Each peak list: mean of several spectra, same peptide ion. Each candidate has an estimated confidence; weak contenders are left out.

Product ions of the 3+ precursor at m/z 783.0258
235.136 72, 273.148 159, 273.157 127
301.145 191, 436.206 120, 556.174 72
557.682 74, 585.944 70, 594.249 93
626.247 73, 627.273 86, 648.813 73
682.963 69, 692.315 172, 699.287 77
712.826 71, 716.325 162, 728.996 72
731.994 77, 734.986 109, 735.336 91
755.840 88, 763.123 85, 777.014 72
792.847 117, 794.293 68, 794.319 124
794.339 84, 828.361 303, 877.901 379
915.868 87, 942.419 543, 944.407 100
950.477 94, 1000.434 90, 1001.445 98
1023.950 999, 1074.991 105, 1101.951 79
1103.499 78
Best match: SGGVYEVAC(cam)EHAHSC(cam)C(cam)VLLAK - very likely
PTMs: carbamidomethylation on C9, carbamidomethylation on C15 and carbamidomethylation on C16
Formula: C98H155N29O32S3
Theoretical neutral mass: 2346.0555 Da
Assigned peaks:
235.136 72 "unassigned", 273.148 159 "a4", 273.157 127 "unassigned"
301.145 191 "b4", 436.206 120 "unassigned", 556.174 72 "unassigned"
557.682 74 "unassigned", 585.944 70 "unassigned", 594.249 93 "unassigned"
626.247 73 "unassigned", 627.273 86 "unassigned", 648.813 73 "unassigned"
682.963 69 "unassigned", 692.315 172 "b7", 699.287 77 "b13++"
712.826 71 "y12++", 716.325 162 "unassigned", 728.996 72 "unassigned"
731.994 77 "unassigned", 734.986 109 "unassigned", 735.336 91 "unassigned"
755.840 88 "unassigned", 763.123 85 "unassigned", 777.014 72 "p-H2O+++"
792.847 117 "y13++", 794.293 68 "unassigned", 794.319 124 "unassigned"
794.339 84 "unassigned", 828.361 303 "y14++", 877.901 379 "y15++"
915.868 87 "unassigned", 942.419 543 "y16++", 944.407 100 "unassigned"
950.477 94 "y8", 1000.434 90 "unassigned", 1001.445 98 "unassigned"
1023.950 999 "y17++", 1074.991 105 "unassigned", 1101.951 79 "unassigned"
1103.499 78 "unassigned"

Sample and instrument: In terms of species, the sample is from Zea mays. The data were collected using CID fragmentation.